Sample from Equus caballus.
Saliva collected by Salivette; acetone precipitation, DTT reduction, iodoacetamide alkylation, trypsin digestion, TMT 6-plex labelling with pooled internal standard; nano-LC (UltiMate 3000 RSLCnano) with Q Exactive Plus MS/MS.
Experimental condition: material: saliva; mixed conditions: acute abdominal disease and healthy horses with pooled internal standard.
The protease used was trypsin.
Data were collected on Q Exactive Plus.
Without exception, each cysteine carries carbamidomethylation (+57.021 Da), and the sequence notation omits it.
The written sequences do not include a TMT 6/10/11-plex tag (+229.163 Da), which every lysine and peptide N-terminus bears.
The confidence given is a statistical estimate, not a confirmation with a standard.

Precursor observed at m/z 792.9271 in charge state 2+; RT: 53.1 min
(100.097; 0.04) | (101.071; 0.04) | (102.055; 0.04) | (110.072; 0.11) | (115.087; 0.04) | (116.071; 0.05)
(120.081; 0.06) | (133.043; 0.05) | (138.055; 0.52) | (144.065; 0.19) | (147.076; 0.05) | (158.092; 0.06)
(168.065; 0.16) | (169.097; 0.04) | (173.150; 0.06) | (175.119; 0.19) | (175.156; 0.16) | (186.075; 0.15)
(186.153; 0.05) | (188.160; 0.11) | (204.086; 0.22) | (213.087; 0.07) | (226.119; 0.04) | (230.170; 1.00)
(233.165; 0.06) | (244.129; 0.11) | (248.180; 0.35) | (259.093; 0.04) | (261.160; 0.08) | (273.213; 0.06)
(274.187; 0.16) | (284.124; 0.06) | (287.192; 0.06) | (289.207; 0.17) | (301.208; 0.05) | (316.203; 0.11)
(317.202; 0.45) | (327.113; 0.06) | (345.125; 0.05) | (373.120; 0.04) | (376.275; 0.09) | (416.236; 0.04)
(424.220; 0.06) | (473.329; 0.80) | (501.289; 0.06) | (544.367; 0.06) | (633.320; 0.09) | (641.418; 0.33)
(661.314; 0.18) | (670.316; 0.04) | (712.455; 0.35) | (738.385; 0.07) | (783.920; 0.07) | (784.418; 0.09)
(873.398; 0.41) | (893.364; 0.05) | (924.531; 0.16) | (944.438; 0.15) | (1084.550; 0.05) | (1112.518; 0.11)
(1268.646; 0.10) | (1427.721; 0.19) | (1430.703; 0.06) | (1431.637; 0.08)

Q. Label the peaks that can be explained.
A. 376.275: y(1), 473.329: y(2), 544.367: y(3), 641.418: y(4), 712.455: y(5), 924.531: y(7), 1084.550: y(8), 1268.646: y(10), 317.202: b(1), 501.289: b(3), 661.314: b(4), 873.398: b(6), 944.438: b(7), 1112.518: b(9), 289.207: a(1), 633.320: a(4), 783.920: precursor-H2O^2+, 784.418: precursor-NH3^2+, 284.124: internal PDA, 327.113: internal PSC-H2O, 345.125: internal PSC, 373.120: internal CPD, 133.043: imm C(cam), 230.170: tag ion

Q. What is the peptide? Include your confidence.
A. {"SPSCPDAPAPK": "99%"}

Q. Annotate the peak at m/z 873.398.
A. At m/z 873.398: b(6), corresponding to the first 6 residues (SPSCPD), charge 1+.

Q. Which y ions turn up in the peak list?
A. y1, y2, y3, y4, y5, y7, y8 and y10.